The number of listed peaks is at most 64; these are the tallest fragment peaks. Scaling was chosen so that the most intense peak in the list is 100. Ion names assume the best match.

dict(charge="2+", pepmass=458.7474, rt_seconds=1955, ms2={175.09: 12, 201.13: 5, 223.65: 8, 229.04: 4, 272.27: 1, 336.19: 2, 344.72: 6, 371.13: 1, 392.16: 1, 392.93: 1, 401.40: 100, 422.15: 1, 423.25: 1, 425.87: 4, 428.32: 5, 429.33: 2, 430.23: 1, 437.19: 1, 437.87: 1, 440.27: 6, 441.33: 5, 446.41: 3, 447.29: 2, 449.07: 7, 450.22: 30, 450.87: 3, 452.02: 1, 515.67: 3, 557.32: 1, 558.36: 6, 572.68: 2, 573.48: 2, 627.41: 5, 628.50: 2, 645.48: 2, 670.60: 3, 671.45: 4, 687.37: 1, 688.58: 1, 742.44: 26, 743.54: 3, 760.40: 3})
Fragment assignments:
  175.09 y1
  401.40 y3 or b3
  450.22 parent-H2O 2+
  627.41 y5-H2O
  742.44 b6
  743.54 b6 13C
Putative IDs:
1. DREDLIR (outside chance)
2. DLKANEAR (outside chance)
Different peptides fit this precursor.

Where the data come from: Sampled organism(s): Magallana gigas. Experimental condition: material: gill mitochondria. Proteins were subjected to digestion with trypsin. Fragmentation = CID. The fragment scans are low resolution (about ±0.5 m/z).